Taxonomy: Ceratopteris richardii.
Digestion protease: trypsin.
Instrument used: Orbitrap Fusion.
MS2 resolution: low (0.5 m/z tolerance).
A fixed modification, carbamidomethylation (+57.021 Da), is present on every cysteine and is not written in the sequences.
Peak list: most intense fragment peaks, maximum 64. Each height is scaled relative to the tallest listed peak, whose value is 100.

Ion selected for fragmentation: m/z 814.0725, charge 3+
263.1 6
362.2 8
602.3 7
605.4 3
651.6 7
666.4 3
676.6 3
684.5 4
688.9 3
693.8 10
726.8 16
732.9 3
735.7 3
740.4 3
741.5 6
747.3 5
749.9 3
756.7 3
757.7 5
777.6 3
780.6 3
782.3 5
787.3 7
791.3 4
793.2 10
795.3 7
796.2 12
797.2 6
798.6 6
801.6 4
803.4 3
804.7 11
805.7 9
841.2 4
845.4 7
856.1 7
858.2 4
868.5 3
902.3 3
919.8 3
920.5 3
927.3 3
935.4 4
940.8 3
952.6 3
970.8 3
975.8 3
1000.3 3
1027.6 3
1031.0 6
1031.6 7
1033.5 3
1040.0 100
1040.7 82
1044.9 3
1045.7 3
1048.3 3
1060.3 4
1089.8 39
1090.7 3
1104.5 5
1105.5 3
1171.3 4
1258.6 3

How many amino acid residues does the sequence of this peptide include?
It contains 23 residues.

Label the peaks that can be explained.
602.3	y6
845.4	y8 +DQ
1040.0	y20^2
693.8	y20^3
1089.8	y21^2 +V
726.8	y21^3
263.1	b2 +VY
362.2	b3 +V
605.4	b11^2

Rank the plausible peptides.
VYVPTGIVHENADSIDQPEAASK (0.99)